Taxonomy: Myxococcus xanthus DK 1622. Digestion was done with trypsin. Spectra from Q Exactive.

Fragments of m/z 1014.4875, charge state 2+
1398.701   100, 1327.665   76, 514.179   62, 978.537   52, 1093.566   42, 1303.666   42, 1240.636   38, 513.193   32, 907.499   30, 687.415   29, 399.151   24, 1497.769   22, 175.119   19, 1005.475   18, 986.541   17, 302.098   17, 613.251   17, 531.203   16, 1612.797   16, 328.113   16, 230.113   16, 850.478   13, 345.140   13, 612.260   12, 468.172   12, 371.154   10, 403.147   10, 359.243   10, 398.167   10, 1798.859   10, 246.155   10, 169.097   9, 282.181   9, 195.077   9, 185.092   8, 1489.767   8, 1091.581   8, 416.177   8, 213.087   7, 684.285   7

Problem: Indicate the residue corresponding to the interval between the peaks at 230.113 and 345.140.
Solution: Peak-to-peak difference 115.027; matches aspartate (D), residue mass 115.027.

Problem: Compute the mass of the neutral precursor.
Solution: 2026.960 Da = 2 × (m/z − 1.00728).

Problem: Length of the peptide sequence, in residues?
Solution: Residues: 20.

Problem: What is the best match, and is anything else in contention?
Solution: {"QTDADVASFDAGYGSALLAR": "firm, 99%"}

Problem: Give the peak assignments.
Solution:
1398.70  y14+
1327.67  y13+
514.18  b5-NH3+
978.54  y10+
1093.57  y11+
1240.64  y12+
513.19  b5-H2O+
907.50  y9+
687.42  y7+
399.15  b4-NH3+
1497.77  y15+
175.12  y1+
1005.48  p-H2O++
302.10  internal DAD
613.25  b6-NH3+
531.20  b5+
1612.80  y16+
328.11  b3-NH3+
230.11  b2+
850.48  y8+
345.14  b3+
612.26  b6-H2O+
403.15  internal TDAD
359.24  y3+
398.17  b4-H2O+
1798.86  y18+
246.16  y2+
416.18  b4+
213.09  b2-NH3+
684.29  b7-NH3+

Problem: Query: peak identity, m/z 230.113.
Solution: Identity of m/z 230.113: b2+ - the first 2 residues (QT), charge 1+.

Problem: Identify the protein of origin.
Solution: 1,4-dihydroxy-2-naphthoyl-CoA synthase (menB, Q1D7L6), residues 166 to 185.

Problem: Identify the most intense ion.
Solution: At m/z 1398.701 the ion is y14+, which denotes the last 14 residues (ASFDAGYGSALLAR), charge 1+.